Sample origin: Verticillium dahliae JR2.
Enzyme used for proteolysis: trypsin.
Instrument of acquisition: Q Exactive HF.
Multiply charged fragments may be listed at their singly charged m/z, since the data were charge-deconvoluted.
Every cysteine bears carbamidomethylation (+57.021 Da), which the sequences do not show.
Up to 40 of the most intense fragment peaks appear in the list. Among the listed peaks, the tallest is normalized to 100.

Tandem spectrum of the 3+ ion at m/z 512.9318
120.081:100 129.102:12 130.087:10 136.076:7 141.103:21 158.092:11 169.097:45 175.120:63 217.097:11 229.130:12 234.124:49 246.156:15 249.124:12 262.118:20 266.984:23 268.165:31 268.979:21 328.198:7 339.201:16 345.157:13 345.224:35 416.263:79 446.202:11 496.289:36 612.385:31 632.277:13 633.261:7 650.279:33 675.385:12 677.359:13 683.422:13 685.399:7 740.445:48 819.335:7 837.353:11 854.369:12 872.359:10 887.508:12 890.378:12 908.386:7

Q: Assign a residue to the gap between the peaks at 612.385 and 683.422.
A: A residue mass of 71.037, that of alanine (A), matches the observed gap of 71.037.

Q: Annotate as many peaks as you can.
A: y1 +R = 175.12, y2 +A = 246.16, y3 +V = 345.22, y4 +A = 416.26, y6 +VP = 612.39, y7 +A = 683.42, y8 +G = 740.45, y9 +F = 887.51, b2 +NF = 262.12, b6 = 650.28, b8 +FG = 854.37, y1-NH3 = 158.09, y2-NH3 = 229.13, y3-NH3 = 328.20, y5-NH3 = 496.29, b3-H2O = 345.16, b4-H2O = 446.20, b9-NH3 = 908.39, a2 = 234.12, int PA-CO = 141.10, int PA = 169.10, int FT = 249.12, int AVP = 268.17, int AVPA = 339.20, imm. F = 120.08

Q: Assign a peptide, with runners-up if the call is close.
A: NFTTGEFGAVPAVAR (99%)